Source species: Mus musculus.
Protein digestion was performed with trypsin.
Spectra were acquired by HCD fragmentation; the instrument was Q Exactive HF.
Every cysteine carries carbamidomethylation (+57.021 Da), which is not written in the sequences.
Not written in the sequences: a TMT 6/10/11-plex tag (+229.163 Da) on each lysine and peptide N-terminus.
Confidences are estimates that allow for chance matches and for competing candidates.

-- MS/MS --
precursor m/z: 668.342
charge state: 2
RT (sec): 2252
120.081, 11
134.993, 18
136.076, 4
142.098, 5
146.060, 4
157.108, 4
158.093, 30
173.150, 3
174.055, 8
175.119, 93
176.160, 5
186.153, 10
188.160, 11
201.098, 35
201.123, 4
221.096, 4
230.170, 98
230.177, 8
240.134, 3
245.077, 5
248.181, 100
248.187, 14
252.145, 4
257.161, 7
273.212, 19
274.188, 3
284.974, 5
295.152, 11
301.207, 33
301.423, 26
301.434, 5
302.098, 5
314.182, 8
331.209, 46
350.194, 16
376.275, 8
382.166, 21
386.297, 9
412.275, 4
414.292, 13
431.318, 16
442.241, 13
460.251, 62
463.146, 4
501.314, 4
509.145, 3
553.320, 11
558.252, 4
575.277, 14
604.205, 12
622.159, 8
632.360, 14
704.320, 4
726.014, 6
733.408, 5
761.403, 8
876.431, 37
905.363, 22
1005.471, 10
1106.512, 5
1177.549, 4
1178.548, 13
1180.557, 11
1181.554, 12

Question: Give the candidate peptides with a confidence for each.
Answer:
- ALW[+31.9898]EDEGVR, 0.90

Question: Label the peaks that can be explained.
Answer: 157.108 [y1-H2O], 158.093 [y1-NH3], 175.119 [y1], 230.170 [intact tag], 245.077 [int ED], 257.161 [y2-NH3], 273.212 [a1], 274.188 [y2], 301.207 [b1], 302.098 [int DEG], 314.182 [y3-NH3], 331.209 [y3], 386.297 [a2], 414.292 [b2], 442.241 [y4-H2O], 460.251 [y4], 463.146 [int W[+31.9898]ED], 558.252 [y5-NH3], 575.277 [y5], 632.360 [b3], 704.320 [y6], 733.408 [a4], 761.403 [b4], 876.431 [b5], 905.363 [y7-NH3], 1005.471 [b6]